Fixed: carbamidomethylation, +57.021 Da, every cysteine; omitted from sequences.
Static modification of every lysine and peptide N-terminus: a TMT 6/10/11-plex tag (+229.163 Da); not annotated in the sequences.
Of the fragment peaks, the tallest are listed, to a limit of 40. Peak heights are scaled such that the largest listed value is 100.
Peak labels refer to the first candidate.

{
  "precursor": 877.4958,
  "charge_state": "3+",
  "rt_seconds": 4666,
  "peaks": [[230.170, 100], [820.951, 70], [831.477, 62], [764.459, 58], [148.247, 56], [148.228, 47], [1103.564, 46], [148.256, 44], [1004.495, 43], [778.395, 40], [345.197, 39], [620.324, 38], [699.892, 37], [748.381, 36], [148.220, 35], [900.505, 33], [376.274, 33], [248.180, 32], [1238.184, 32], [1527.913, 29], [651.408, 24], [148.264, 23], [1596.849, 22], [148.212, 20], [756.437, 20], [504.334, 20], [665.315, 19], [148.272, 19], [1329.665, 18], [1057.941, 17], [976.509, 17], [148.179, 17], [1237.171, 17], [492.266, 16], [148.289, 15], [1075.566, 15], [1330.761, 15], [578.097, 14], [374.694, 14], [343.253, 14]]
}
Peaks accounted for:
mz,ion
230.170,tag ion
831.477,y5+
764.459,y9++
1103.564,b7+
1004.495,b6+
345.197,b1+
620.324,b3+
748.381,b4+
900.505,b11++
376.274,y1+
1527.913,y9+
651.408,y7++
504.334,y2+
1329.665,b9+
976.509,a6+
492.266,b2+
1075.566,a7+
Proposed peptides:
- DFQQQQVPELKPTEQK (0.99)
Modifications: only the fixed ones | Formula: C109[13C]12H195N26[15N]3O35 | Precursor mass error: -1.1 ppm | Explained intensity: 50% | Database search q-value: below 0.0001 | Source protein: Spectrin repeat containing nuclear envelope protein 2 (SYNE2, A0ABI7ZTI8) | Protein positions: 4379-4394 | Measured neutral mass: 2629.466 Da | Order taken from the database: P8-E9, L10-K11, P12-E14

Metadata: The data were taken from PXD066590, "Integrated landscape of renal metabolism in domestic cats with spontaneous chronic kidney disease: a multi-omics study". Material from Felis catus was analysed. Sample conditions: material: kidney cortex. Protein digestion was performed with trypsin. These spectra were measured on Orbitrap Fusion Lumos.